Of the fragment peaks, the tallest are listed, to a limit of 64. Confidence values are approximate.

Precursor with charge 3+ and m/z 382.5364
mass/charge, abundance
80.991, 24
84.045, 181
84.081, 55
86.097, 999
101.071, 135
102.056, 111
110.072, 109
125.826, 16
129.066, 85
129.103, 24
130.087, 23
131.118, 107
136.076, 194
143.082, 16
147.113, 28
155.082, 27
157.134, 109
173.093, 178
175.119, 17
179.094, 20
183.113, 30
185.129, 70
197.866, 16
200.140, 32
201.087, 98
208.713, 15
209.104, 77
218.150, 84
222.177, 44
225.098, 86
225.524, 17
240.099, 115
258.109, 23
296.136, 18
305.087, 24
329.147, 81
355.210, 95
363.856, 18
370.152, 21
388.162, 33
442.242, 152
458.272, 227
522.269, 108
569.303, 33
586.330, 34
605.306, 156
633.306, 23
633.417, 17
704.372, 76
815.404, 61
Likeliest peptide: IAEQVYSHAK
ID confidence: firm, 99%
Close rivals: none found
Monoisotopic mass: 1144.5877 Da
Mass error: -0.3 ppm
Intensity explained: 77%
Bond coverage: 6 of 9
Organism: Sordaria macrospora
Neutral mass: 1144.587 Da
Residues the ladder does not order: I1-A2, E3-V5
Peak annotations: 86.097 is immonium L/I; 136.076 is immonium Y; 84.045 is immonium E-H2O; 173.093 is int. AE-CO; 605.306 is y5; 442.242 is y4; 101.071 is immonium Q; 240.099 is int. EQ-H2O; 102.056 is immonium E; 157.134 is a2; 110.072 is immonium H; 201.087 is int. AE; 355.210 is y3; 225.098 is int. SH; 218.150 is y2; 329.147 is int. AEQ; 209.104 is int. HA; 185.129 is b2; 815.404 is y7-NH3; 84.081 is immonium K-NH3; 388.162 is int. YSH; 200.140 is y2-H2O; 147.113 is y1; 129.103 is y1-H2O; 130.087 is y1-NH3; 258.109 is int. EQ; 370.152 is int. YSH-H2O; 296.136 is int. SHA

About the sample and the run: The sample was prepared from Sordaria macrospora. The sample: genotype: wild type; medium: SWG medium. Cleaved with trypsin. Instrument and fragmentation method: Q Exactive HF, HCD.